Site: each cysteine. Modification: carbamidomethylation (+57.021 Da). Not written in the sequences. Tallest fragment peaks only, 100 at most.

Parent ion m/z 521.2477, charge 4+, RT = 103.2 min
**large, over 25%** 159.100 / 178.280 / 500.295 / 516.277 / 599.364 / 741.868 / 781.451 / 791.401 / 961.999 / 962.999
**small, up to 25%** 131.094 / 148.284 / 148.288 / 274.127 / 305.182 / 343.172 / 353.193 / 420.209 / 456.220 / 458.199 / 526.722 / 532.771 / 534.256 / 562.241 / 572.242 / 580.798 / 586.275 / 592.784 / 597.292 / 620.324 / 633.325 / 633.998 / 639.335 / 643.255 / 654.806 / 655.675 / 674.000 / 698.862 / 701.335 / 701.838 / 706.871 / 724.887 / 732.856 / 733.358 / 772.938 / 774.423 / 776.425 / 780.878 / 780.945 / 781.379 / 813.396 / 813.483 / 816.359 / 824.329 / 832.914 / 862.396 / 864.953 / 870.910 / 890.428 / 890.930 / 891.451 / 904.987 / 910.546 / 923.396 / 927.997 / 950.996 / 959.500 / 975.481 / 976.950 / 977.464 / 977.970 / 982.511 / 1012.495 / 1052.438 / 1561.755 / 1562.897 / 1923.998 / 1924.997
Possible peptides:
1) NPNDNDHVEAIFM(ox)TLAHK (secure, 99%)
PTMs: oxidation on M13
Elemental formula: C89H136N26O30S
Calculated mass: 2080.9636 Da
Error: -0.9 ppm
Matched intensity: 20%
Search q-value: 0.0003
Species: Mus musculus
Neutral mass: 2080.962 Da
Interpreted peaks:
131.094 z1
516.277 z9²⁺
580.798 z10²⁺
698.862 z12²⁺
813.396 z14²⁺
870.910 z15²⁺
343.172 c3
458.199 c4
572.242 c5
824.329 c7
923.396 c8
1052.438 c9
526.722 c9²⁺
562.241 c10²⁺
816.359 c14²⁺
976.950 c17²⁺

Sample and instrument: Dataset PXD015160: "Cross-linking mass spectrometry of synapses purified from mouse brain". In terms of species, the sample is from Mus musculus. Cross-linking mass spectrometry of mouse hippocampal synaptosomes cross-linked with DSSO to map synaptic protein complexes. Three biologically independent replicates were analysed, each fractionated by strong cation exchange. Proteins were cut into peptides with trypsin. Which instrument and fragmentation? LTQ Orbitrap and ETD.